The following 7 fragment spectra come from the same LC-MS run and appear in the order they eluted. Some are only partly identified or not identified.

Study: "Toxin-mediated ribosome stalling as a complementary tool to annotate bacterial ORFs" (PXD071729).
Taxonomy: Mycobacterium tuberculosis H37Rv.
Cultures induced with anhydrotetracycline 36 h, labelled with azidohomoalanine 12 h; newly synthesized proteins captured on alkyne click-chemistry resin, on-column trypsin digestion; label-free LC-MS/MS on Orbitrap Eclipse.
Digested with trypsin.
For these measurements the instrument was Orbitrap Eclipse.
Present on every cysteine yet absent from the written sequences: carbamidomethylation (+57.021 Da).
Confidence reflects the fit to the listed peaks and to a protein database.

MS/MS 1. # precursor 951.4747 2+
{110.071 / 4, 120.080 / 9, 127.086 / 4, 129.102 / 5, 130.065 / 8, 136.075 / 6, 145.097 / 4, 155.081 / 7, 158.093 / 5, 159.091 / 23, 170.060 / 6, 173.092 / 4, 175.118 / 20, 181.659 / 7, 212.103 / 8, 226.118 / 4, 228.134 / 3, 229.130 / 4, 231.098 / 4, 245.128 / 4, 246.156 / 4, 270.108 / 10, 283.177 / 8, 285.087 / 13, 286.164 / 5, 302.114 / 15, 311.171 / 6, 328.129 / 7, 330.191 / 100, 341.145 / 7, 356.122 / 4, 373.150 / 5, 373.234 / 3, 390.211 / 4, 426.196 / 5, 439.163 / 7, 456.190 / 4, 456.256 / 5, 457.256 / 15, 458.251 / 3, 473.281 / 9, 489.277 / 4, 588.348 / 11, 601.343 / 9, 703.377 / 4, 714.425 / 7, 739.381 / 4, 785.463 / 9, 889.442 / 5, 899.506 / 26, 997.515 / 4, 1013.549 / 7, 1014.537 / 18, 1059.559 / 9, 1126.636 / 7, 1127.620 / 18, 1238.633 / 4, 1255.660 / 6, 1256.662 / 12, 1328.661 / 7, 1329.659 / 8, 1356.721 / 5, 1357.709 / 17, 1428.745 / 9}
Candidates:
#1 WDATATELN[Deamidated]NALQNLAR (confidence 98%)
Error: +3.6 ppm | Bond coverage: 14 of 16 | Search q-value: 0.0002 | Residues the ladder does not order: W1-D2, N14-L15
Fragment ions: 175.118 -> y1, 246.156 -> y2, 473.281 -> y4, 601.343 -> y5, 714.425 -> y6, 785.463 -> y7, 899.506 -> y8, 1014.537 -> y9, 1127.620 -> y10, 1256.662 -> y11, 1357.709 -> y12, 1428.745 -> y13, 302.114 -> b2, 373.150 -> b3, 158.093 -> y1-17, 229.130 -> y2-17, 456.256 -> y4-17, 997.515 -> y9-17, 456.190 -> b4-18, 159.091 -> imm W

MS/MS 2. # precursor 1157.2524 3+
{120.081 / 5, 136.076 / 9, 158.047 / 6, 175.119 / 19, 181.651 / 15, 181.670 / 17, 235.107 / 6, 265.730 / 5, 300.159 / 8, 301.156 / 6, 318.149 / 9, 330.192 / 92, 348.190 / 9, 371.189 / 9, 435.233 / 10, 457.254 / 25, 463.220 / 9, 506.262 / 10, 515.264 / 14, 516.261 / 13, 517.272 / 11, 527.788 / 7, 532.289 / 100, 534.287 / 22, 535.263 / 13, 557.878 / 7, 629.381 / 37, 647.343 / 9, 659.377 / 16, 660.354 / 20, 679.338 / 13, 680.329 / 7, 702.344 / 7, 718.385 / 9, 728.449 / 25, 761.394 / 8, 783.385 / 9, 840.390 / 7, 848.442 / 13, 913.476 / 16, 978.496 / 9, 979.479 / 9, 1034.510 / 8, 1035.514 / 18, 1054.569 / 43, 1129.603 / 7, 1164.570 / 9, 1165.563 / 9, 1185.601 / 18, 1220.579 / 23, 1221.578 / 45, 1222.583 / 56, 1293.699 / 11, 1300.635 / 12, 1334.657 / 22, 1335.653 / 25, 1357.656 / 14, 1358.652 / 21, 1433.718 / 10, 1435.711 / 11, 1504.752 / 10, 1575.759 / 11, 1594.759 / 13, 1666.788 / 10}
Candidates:
#1 ATGVDEIARPLGISDAEVVAFGDMPNDVPMLLR as its M+1 isotope (confidence 90%)
Bond coverage: 12 of 32 | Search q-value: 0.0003 | Residues the ladder does not order: A1-R9, P10-I13, S14-E17, P25-D27, P29-L32
Fragment ions: 175.119 -> y1, 629.381 -> y5, 728.449 -> y6, 1054.569 -> y9, 527.788 -> y9^2, 1185.601 -> y10, 1300.635 -> y11, 1357.656 -> y12, 679.338 -> y12^2, 1504.752 -> y13, 1575.759 -> y14, 913.476 -> b9, 1293.699 -> b13, 848.442 -> b17^2, 978.496 -> y18-18^2, 1164.570 -> y22-18^2, 120.081 -> imm F, 1358.652 -> y12 iso1

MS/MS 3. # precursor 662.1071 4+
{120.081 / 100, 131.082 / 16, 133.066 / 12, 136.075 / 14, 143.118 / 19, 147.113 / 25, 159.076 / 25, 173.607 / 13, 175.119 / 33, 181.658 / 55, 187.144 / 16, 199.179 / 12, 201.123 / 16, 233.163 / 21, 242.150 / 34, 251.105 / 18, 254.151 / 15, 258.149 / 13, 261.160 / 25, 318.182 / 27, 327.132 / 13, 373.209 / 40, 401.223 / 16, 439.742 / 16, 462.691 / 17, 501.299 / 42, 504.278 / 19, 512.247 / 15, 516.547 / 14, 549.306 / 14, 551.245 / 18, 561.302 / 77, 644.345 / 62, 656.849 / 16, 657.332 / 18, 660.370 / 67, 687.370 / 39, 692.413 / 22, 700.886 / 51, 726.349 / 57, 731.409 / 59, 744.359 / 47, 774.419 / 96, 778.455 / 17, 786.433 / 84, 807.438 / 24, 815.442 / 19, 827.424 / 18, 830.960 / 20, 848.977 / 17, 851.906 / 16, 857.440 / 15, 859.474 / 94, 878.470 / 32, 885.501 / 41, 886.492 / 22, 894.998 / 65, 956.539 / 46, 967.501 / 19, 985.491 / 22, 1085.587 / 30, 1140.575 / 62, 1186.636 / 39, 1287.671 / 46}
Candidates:
#1 SALQN[Deamidated]AASIAGLFLTTEAVVADKPEK (confidence 80%)
#2 SALQ[Deamidated]NAASIAGLFLTTEAVVADKPEK (confidence 20%)
Same sequence; the site is what is uncertain.
Fragment ions under the best match: 147.113 -> y1, 373.209 -> y3, 501.299 -> y4, 687.370 -> y6, 786.433 -> y7, 885.501 -> y8, 956.539 -> y9, 1085.587 -> y10, 1186.636 -> y11, 1287.671 -> y12, 644.345 -> y12^2, 700.886 -> y13^2, 774.419 -> y14^2, 830.960 -> y15^2, 859.474 -> y16^2, 894.998 -> y17^2, 159.076 -> b2, 657.332 -> b7, 744.359 -> b8, 857.440 -> b9, 985.491 -> b11, 258.149 -> y2-18, 242.150 -> y4-18^2, 886.492 -> y17-17^2, 254.151 -> b3-18, 726.349 -> b8-18, 967.501 -> b11-18, 131.082 -> a2, 201.123 -> int(SI), 233.163 -> int(LF-28), 261.160 -> int(LF), 318.182 -> int(GLF), 120.081 -> imm F

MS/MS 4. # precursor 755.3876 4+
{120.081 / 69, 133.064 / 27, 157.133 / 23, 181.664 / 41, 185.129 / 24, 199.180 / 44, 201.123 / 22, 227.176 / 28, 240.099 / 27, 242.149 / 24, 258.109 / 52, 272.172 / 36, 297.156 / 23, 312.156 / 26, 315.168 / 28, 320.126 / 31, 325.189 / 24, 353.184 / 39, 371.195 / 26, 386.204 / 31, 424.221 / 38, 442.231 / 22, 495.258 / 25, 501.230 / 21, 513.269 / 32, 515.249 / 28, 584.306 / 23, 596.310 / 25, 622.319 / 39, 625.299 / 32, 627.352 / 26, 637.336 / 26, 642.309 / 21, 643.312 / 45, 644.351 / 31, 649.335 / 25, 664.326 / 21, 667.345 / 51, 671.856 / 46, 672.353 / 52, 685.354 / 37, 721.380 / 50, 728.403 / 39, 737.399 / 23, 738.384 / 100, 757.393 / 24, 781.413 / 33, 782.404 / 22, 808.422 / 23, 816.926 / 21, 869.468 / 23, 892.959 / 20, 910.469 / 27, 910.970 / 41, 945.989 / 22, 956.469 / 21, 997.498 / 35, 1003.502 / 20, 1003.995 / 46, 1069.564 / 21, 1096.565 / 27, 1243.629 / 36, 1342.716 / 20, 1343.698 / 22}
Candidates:
#1 LLDTLADTGLDASTW[Trp->Kynurenin]VVFVTDHGPAFPR (confidence 40%)
Fragment ions: 272.172 -> y2, 644.351 -> y6, 781.413 -> y7, 997.498 -> y9, 1096.565 -> y10, 1243.629 -> y11, 622.319 -> y11^2, 1342.716 -> y12, 671.856 -> y12^2, 721.380 -> y13^2, 910.469 -> y16^2, 945.989 -> y17^2, 1003.502 -> y18^2, 227.176 -> b2, 199.180 -> a2, 120.081 -> imm F, 672.353 -> y12^2 iso1, 910.970 -> y16^2 iso1, 1003.995 -> y18^2 iso1

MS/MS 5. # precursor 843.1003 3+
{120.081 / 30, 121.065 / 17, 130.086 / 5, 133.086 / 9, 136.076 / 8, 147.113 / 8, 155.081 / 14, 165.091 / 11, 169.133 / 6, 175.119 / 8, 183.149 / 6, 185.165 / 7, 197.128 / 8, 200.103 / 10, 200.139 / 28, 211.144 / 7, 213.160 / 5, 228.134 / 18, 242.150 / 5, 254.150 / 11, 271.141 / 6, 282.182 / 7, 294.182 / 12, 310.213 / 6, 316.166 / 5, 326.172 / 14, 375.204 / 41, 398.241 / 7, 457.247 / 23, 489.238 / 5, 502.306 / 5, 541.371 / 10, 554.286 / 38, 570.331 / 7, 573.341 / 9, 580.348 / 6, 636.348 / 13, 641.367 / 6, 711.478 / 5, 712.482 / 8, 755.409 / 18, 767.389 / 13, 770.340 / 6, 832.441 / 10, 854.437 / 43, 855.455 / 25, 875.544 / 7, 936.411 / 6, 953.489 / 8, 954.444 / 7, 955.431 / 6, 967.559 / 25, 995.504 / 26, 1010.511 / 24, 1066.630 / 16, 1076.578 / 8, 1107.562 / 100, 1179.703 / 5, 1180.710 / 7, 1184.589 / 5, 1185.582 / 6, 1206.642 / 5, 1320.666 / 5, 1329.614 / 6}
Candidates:
#1 AGLFLAMQYPVEVPGVSMSNFLR as its M+1 isotope (confidence 99%)
Bond coverage: 12 of 22 | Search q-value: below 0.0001 | Residues the ladder does not order: A1-L3, F4-L5, M7-Q8, P10-E12, V16-S17, S19-L22
Fragment ions: 175.119 -> y1, 636.348 -> y5, 767.389 -> y6, 953.489 -> y8, 1010.511 -> y9, 1107.562 -> y10, 554.286 -> y10^2, 1206.642 -> y11, 242.150 -> b3, 502.306 -> b5, 573.341 -> b6, 832.441 -> b8, 995.504 -> b9, 1320.666 -> b12, 254.150 -> int(VPG), 326.172 -> int(PVE), 375.204 -> int(NFL), 489.238 -> int(YPVE), 120.081 -> imm F, 136.076 -> imm Y

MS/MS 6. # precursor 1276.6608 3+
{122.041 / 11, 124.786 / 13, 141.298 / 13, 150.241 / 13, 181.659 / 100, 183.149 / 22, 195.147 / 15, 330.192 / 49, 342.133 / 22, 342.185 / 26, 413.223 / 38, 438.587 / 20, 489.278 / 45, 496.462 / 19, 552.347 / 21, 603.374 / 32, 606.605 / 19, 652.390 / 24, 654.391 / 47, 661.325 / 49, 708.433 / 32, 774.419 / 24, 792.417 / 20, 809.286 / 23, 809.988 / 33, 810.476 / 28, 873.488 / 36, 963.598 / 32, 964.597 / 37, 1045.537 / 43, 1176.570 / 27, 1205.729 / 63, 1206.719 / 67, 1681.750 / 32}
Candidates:
#1 KAAALAQPVILEPIMAVEVTTPEDYMGDVIGDLNSR as its M+1 isotope (confidence 90%)
Bond coverage: 10 of 35 | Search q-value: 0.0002 | Residues the ladder does not order: K1-Q7, P8-I10, L11-E12, P13-I14, M15-Y25, G27-D28, G31-D32, L33-R36
Fragment ions: 489.278 -> y4, 661.325 -> y6, 774.419 -> y7, 873.488 -> y8, 1045.537 -> y10, 1176.570 -> y11, 654.391 -> b7, 963.598 -> b10, 1205.729 -> b12, 603.374 -> b12^2, 708.433 -> b14^2, 342.133 -> int(PED), 342.185 -> int(PIM), 413.223 -> int(PIMA), 964.597 -> b10 iso1

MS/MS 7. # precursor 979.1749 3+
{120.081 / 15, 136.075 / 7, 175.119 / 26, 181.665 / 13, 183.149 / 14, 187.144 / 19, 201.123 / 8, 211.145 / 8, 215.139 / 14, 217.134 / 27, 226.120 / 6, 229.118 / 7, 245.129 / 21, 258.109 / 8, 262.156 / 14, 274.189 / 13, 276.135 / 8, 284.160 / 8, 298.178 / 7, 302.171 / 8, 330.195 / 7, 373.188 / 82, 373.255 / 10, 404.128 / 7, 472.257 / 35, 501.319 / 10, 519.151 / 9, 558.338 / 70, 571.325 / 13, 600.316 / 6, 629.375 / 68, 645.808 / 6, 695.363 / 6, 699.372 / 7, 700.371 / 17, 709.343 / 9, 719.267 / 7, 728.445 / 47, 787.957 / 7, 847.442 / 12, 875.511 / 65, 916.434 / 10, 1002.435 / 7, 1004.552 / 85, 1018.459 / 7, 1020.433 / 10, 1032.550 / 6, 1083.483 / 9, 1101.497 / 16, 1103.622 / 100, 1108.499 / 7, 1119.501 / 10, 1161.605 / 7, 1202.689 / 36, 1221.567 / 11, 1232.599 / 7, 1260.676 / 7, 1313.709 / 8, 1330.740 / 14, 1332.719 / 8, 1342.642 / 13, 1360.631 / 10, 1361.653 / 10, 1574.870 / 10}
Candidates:
#1 TISLCQDDSVLGAPFQVVEFVAGQVVR as its M+1 isotope (confidence 99%)
Bond coverage: 17 of 26 | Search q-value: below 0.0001 | Residues the ladder does not order: T1-I2, L4-S9, L11-A13, P14-F15
Fragment ions: 175.119 -> y1, 274.189 -> y2, 373.255 -> y3, 501.319 -> y4, 558.338 -> y5, 629.375 -> y6, 728.445 -> y7, 875.511 -> y8, 1004.552 -> y9, 1103.622 -> y10, 1202.689 -> y11, 1330.740 -> y12, 1574.870 -> y14, 215.139 -> b2, 302.171 -> b3, 1020.433 -> b9, 1119.501 -> b10, 1360.631 -> b13, 1313.709 -> y12-17, 284.160 -> b3-18, 1101.497 -> b10-18, 1342.642 -> b13-18, 187.144 -> a2, 201.123 -> int(IS), 217.134 -> int(PF-28), 226.120 -> int(GAP), 229.118 -> int(VE), 245.129 -> int(PF), 276.135 -> int(FQ), 373.188 -> int(PFQ), 472.257 -> int(PFQV), 519.151 -> int(CQDD), 571.325 -> int(PFQVV), 700.371 -> int(PFQVVE), 120.081 -> imm F